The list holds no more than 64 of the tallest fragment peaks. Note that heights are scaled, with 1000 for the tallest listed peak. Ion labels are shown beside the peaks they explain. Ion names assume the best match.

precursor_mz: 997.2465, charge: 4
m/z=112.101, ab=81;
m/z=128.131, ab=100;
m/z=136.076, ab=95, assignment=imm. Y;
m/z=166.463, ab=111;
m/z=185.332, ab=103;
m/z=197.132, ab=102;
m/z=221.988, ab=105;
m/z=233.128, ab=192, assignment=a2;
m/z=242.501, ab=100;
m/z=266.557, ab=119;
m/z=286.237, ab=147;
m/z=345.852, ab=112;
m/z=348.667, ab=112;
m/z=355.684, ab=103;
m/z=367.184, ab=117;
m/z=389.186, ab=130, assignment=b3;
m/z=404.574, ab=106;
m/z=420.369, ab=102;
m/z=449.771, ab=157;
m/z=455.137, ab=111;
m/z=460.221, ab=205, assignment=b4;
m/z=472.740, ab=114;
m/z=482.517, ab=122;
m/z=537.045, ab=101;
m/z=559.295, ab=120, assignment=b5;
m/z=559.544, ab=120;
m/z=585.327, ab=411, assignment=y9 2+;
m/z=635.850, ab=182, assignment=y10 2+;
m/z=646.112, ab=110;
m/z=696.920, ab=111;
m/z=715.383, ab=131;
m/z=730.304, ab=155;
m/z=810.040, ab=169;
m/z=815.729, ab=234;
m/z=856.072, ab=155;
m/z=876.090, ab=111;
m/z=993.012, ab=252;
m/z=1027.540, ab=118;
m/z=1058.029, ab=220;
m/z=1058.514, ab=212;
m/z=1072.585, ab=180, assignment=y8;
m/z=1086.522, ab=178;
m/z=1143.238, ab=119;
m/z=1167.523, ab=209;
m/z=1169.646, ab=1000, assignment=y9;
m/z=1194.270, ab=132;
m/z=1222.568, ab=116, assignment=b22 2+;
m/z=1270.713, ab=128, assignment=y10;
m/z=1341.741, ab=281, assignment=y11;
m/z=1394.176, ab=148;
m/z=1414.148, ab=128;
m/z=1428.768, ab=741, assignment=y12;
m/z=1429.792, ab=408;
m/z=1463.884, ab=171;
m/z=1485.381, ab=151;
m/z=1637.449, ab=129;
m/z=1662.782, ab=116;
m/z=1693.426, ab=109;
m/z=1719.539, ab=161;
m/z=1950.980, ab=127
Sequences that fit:
#1 YPQAVFLEVDVHQC(cam)QGTAATNNISATPTFLFFRNK selected as M+1, 75%
Observed mass: 3984.957 Da (M+1 peak)

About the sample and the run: Origin (species): Homo sapiens. Protease for the digest: trypsin. Fragmented using HCD.